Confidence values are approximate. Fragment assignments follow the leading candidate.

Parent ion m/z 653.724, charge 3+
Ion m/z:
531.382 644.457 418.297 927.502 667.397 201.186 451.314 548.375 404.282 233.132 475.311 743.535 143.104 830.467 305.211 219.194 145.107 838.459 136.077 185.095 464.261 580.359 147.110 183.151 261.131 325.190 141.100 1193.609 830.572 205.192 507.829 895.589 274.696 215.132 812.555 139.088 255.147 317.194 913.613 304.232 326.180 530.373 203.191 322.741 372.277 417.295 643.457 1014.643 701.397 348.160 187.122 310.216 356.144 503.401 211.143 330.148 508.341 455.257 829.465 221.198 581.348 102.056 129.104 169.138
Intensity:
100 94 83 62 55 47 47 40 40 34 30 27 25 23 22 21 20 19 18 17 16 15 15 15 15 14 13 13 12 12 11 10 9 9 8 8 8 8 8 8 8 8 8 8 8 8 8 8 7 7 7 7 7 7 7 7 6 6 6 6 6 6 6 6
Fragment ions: [(451.314, "y(1)"), (580.359, "y(2)"), (667.397, "y(3)"), (830.467, "y(4)"), (927.502, "y(5)"), (464.261, "y(5)++"), (418.297, "b(1)"), (531.382, "b(2)"), (644.457, "b(3)"), (743.535, "b(4)"), (830.572, "b(5)"), (325.190, "y(3)-H2O++"), (455.257, "y(5)-H2O++"), (812.555, "b(5)-H2O"), (913.613, "b(6)-H2O"), (1014.643, "b(7)-H2O"), (102.056, "imm E"), (136.077, "imm Y"), (305.211, "whole tag")]
Best hit: [+304.2054]-LLIVSTTPYSEK[+304.2054], high, 99%
Mods: an iTRAQ 8-plex tag on the N-terminus and an iTRAQ 8-plex tag on K12
Molecular formula: C76[13C]14H151N19[15N]2O26
Theoretical neutral mass: 1958.1550 Da
Share of listed intensity explained: 51%
Bonds covered: 10 of 11
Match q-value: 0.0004
Protein match: RuvB-like 2 (RUVBL2, Q9Y230)
Location: 354-365
Species: Homo sapiens
Measured neutral mass: 1958.150 Da
Order not fixed by the main ion series: none

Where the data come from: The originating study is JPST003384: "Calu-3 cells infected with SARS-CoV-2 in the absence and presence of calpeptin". The biological material was derived from Homo sapiens. Recorded for this sample: strain: Calu-3; material: cells. Digested with trypsin. Mass spectrometer: TripleTOF 5600.